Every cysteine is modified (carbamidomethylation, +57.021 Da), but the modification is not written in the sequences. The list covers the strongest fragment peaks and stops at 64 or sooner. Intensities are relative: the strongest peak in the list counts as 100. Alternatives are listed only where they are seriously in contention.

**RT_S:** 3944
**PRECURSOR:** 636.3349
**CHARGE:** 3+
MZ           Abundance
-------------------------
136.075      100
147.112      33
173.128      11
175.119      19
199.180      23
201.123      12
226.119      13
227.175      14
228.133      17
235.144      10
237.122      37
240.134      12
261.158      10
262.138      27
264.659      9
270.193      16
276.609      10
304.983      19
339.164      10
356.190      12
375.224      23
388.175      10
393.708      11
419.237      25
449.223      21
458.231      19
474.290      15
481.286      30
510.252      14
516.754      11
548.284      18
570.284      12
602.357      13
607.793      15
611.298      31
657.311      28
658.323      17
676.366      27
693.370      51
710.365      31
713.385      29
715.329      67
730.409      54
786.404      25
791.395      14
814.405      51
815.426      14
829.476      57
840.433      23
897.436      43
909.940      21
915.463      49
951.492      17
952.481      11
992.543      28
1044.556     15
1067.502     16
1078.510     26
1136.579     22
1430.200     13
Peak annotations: y1 +K (147.112), y2 +D (262.138), y3 +L (375.224), y4 +V (474.290), y5 +Q (602.357), y6 +Q (730.409), y7 +V (829.476), y8 +Y (992.543), b6 (658.323), b7 +G (715.329), b8 +V (814.405), b9 +T (915.463), b9²⁺ (458.231), b10 +Y (1078.510), y6-NH3 (713.385), y13-H2O²⁺ (710.365), b9-H2O (897.436), b9-H2O²⁺ (449.223), int VT-CO (173.128), int VT (201.123), int VQ (228.133), int VQQ (356.190), Y immonium (136.075)
Possible identities:
- DTRPTSGVTYVQQVLDK (very strong)
Modifications: none; Molecular formula: C82H135N23O29; Calculated mass: 1905.9796 Da; Error: +1.7 ppm; Explained intensity: 53%; Bond coverage: 11 of 16; Measured neutral mass: 1905.983 Da; Residues the ladder does not order: D1-S6

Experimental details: Proteins were cut into peptides with trypsin. Precursors were fragmented using HCD; instrument: Q Exactive HF-X.